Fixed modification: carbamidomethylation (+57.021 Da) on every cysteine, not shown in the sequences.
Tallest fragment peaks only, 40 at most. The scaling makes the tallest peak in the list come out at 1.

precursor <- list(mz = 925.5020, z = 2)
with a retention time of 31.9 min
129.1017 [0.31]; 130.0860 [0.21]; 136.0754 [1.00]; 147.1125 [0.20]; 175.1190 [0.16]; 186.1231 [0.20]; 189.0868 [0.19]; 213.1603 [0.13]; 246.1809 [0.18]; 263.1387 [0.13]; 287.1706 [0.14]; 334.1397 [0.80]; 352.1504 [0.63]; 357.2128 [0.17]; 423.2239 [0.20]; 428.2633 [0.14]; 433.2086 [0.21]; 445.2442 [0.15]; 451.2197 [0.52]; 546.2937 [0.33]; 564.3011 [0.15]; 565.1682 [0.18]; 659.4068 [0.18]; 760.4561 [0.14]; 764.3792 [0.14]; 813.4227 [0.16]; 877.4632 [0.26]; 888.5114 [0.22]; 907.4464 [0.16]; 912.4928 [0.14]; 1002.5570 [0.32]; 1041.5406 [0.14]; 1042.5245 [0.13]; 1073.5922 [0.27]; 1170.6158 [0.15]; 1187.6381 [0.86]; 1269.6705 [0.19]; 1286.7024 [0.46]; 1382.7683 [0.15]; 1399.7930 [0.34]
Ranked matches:
1. TSYVLVNANGATGKVEVK (0.99)
Precursor mass error: -2.7 ppm | Share of listed intensity explained: 84% | Precursor neutral mass: 1848.989 Da | Order not shown by the fragments: T1-S2, G10-A11, G13-E16
What each peak is: 129.1017 (y1-H2O) | 130.0860 (y1-NH3) | 136.0754 (imm(Y)) | 147.1125 (y1) | 186.1231 (GK internal) | 189.0868 (b2) | 213.1603 (VL internal) | 246.1809 (y2) | 263.1387 (YV internal) | 287.1706 (TGK internal) | 334.1397 (b3-H2O) | 352.1504 (b3) | 357.2128 (y3-H2O) | 423.2239 (a4) | 433.2086 (b4-H2O) | 451.2197 (b4) | 546.2937 (b5-H2O) | 564.3011 (b5) | 659.4068 (y6) | 760.4561 (y7) | 888.5114 (y9) | 1002.5570 (y10) | 1073.5922 (y11) | 1170.6158 (y12-NH3) | 1187.6381 (y12) | 1269.6705 (y13-NH3) | 1286.7024 (y13) | 1382.7683 (y14-NH3) | 1399.7930 (y14)

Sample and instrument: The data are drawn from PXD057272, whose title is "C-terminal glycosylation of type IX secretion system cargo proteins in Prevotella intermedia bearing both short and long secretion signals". Source organism: Prevotella intermedia ATCC 25611 = DSM 20706. The sample: strain: ATCC 25611; medium: brain-heart infusion and tryptic soy broth with hemin, vitamin K and cysteine; time: 24 h growth. The proteins underwent trypsin digestion. Mass spectrometer: Orbitrap Fusion Lumos.